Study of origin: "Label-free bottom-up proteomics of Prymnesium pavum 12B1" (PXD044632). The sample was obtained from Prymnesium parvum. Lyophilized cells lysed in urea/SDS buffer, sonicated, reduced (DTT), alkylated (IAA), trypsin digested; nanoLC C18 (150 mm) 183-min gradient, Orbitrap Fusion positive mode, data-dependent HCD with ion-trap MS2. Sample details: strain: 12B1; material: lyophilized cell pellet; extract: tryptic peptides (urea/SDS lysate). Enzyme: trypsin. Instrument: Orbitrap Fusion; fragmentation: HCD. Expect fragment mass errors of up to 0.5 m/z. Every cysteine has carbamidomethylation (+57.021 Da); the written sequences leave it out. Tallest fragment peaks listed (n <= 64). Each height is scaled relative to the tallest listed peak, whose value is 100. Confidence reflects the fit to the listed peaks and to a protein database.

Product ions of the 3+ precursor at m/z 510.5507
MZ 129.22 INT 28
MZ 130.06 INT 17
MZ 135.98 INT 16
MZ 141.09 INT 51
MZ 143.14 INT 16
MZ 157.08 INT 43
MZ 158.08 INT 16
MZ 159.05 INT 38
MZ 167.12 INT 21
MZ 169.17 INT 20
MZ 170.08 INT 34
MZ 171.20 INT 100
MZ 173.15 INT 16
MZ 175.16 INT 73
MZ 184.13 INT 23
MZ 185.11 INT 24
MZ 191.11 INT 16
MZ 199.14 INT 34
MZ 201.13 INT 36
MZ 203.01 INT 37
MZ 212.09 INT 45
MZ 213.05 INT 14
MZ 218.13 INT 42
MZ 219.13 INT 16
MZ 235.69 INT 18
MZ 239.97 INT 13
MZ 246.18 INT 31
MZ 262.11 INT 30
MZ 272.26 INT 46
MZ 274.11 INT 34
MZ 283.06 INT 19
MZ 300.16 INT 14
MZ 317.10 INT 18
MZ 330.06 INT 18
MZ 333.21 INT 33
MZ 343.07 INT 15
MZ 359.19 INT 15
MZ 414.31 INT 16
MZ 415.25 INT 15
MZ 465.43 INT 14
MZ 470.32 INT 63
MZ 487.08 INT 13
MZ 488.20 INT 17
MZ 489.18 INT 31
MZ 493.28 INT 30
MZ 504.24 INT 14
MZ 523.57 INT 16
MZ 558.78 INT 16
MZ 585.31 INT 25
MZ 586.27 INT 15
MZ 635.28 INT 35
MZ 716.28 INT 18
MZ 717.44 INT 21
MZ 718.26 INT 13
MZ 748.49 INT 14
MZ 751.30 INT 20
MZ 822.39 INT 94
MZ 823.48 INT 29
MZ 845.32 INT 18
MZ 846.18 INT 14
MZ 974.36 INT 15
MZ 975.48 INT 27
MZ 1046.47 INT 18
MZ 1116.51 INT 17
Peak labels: 175.16 -> y1; 262.11 -> y2; 333.21 -> y3; 167.12 -> y3^2; 470.32 -> y4; 235.69 -> y4^2; 585.31 -> y5; 716.28 -> y6; 845.32 -> y7; 974.36 -> y8; 488.20 -> y8^2; 523.57 -> y9^2; 1116.51 -> y10; 558.78 -> y10^2; 169.17 -> b2; 157.08 -> y1-H2O; 141.09 -> a2; 414.31 -> b4 or y7-H2O^2
Peptide matches: {"APNMAAEEMDHASR": "99%"}
Formula: C60H96N20O23S2; Explained intensity: 30%; Source protein: arginine--tRNA ligase (AB1Y20_016477, A0AB34IFZ3); Position in protein: 494-507; Taxon: Prymnesium parvum; Precursor neutral mass: 1528.630 Da; Stretches of unproven order: A1-P2, N3-M4